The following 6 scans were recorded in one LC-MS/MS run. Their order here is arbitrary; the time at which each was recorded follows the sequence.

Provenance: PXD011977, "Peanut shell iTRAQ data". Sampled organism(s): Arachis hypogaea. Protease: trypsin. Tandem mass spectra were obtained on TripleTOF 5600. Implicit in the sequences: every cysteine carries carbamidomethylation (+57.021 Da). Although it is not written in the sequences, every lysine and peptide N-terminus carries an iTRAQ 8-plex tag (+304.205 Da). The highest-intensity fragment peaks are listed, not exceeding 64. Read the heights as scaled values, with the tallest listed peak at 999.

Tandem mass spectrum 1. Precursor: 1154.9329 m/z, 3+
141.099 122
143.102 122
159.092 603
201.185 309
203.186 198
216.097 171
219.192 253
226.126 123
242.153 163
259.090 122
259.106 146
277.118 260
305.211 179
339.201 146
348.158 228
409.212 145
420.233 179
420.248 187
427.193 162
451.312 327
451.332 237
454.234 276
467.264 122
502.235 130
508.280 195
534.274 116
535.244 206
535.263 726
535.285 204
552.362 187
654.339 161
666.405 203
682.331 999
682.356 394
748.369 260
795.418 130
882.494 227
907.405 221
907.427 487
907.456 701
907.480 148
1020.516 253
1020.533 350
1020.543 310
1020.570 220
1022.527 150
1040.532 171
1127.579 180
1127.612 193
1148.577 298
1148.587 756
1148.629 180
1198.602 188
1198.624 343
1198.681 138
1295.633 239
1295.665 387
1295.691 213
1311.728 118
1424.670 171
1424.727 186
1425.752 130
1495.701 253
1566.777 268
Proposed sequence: DDFPQLQFEAAWALTNIASGTSENTK
Match confidence: very high
Marked peaks: 159.092 imm W, 216.097 int TN, 259.106 int FE-H2O, 277.118 int FE, 305.211 whole tag, 339.201 int PQL, 348.158 int FEA, 420.233 b1, 451.312 y1, 467.264 int PQLQ, 535.263 b2, 552.362 y2, 654.339 a3, 666.405 y3, 682.331 b3, 882.494 y5, 907.456 b5, 1020.533 b6, 1022.527 y7-H2O, 1040.532 y7, 1127.579 y8, 1148.587 b7, 1198.624 y9, 1295.665 b8, 1311.728 y10, 1424.727 b9, 1425.752 y11, 1566.777 b11
Recorded at 57.3 min

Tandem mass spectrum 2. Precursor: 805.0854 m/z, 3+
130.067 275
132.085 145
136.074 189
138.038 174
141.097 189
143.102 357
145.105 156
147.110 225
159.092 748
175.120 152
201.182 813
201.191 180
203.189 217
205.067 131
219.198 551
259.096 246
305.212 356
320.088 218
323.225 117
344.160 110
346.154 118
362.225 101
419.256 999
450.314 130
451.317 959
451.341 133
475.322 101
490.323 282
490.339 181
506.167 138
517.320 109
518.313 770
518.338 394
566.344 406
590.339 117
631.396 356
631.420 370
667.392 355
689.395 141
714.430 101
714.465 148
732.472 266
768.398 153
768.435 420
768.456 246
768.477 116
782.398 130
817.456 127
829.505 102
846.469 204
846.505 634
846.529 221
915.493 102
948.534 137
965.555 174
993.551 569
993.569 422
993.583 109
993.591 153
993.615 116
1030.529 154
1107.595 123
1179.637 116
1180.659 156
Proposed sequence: NVLTNFWGM[Oxidation]DFTTDK
Match confidence: very high
Marked peaks: 159.092 imm W, 305.212 whole tag, 320.088 int GM[Oxidation]D, 419.256 b1, 451.317 y1, 490.323 a2, 506.167 int WGM[Oxidation]D, 566.344 y2, 631.396 b3, 667.392 y3, 768.435 y4, 846.505 b5, 915.493 y5, 993.569 b6, 1030.529 y6, 1179.637 b7
Recorded at 45.8 min

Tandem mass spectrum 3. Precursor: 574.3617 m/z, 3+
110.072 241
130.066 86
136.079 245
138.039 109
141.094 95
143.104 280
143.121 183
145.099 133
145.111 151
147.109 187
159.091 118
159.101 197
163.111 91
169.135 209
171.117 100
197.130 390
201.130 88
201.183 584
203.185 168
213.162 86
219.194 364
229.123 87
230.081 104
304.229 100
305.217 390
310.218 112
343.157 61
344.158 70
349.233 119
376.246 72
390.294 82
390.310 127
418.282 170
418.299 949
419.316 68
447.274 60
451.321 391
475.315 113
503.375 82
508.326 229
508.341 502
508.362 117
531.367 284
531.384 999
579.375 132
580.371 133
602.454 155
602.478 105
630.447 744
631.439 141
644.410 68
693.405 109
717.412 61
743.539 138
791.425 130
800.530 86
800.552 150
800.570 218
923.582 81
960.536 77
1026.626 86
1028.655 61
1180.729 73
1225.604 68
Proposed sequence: ILVLGLDNAGK
Match confidence: very high
Marked peaks: 390.294 a1, 418.299 b1, 451.321 y1, 508.341 y2, 531.384 b2, 579.375 y3, 602.454 a3, 630.447 b3, 743.539 b4, 791.425 y5-NH3, 800.552 b5, 960.536 y7-H2O, 1028.655 b7
Recorded at 34.4 min

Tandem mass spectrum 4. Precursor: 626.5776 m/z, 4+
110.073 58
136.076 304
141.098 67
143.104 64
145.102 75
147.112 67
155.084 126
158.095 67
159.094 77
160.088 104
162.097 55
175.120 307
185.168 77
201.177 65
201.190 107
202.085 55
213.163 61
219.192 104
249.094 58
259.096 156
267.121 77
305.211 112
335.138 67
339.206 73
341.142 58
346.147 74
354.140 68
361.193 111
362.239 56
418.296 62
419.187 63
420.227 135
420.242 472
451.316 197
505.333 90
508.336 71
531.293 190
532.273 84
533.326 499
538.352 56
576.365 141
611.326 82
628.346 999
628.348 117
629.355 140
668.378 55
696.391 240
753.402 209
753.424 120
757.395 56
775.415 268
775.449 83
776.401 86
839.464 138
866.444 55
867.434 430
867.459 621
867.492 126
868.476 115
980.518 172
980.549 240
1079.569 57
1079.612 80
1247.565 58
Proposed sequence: DLYGNIVLSGGSTM[Oxidation]FPGIADR
Match confidence: very high
Marked peaks: 136.076 imm Y, 155.084 int PG, 158.095 y1-NH3, 175.120 y1, 185.168 int IV-CO, 202.085 int SGG, 213.163 int IV, 249.094 int TM[Oxidation], 335.138 int YGN, 339.206 int PGIA, 420.242 b1, 505.333 a2, 531.293 y5, 533.326 b2, 628.346 y6, 696.391 b3, 775.415 y7, 839.464 a5, 867.434 y17-NH3^2, 867.459 b5, 980.549 b6, 1079.612 b7
Recorded at 40.6 min

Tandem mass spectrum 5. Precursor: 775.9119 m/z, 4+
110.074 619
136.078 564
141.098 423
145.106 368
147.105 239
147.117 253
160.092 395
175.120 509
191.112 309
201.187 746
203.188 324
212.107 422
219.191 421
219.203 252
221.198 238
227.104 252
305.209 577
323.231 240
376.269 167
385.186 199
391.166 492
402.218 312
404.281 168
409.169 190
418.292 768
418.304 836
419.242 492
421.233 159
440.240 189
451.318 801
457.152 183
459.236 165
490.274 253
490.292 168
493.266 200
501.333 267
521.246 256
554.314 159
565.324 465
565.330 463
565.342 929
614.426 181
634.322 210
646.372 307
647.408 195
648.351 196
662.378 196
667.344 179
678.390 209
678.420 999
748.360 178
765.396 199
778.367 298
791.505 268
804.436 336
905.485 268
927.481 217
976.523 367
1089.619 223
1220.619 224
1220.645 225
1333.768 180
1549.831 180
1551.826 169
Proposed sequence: IM[Oxidation]LLPEDDPNATHIMIATGTGVAPFR
Match confidence: very high
Marked peaks: 110.074 imm H, 175.120 y1, 402.218 y3-NH3, 418.292 b1, 419.242 y3, 490.274 y4, 501.333 b2-CH4SO, 521.246 int PNATH, 565.330 b2, 646.372 y6, 678.420 b3, 791.505 b4, 804.436 y8, 905.485 y9, 927.481 y18^2, 976.523 y10, 1089.619 y11, 1220.645 y12
Recorded at 43.8 min

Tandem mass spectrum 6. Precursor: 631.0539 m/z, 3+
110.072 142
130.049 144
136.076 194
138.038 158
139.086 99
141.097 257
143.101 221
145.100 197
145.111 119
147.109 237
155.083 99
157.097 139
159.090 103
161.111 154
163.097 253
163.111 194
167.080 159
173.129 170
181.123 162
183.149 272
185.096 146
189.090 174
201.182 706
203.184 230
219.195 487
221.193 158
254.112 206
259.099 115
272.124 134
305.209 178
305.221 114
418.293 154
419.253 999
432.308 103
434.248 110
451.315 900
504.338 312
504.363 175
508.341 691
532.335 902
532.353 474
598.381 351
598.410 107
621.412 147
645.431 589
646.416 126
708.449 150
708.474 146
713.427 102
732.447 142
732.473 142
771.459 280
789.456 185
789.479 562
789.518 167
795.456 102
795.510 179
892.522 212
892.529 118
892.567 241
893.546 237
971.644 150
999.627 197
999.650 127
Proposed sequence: NLISGPIPSSLGK
Match confidence: very high
Marked peaks: 254.112 int PSS-H2O, 272.124 int PSS, 305.209 whole tag, 419.253 b1, 451.315 y1, 504.338 a2, 508.341 y2, 532.335 b2, 621.412 y3, 645.431 b3, 708.449 y4, 732.447 b4, 771.459 b5-H2O, 789.479 b5, 892.529 y6, 999.627 b7
Recorded at 25.1 min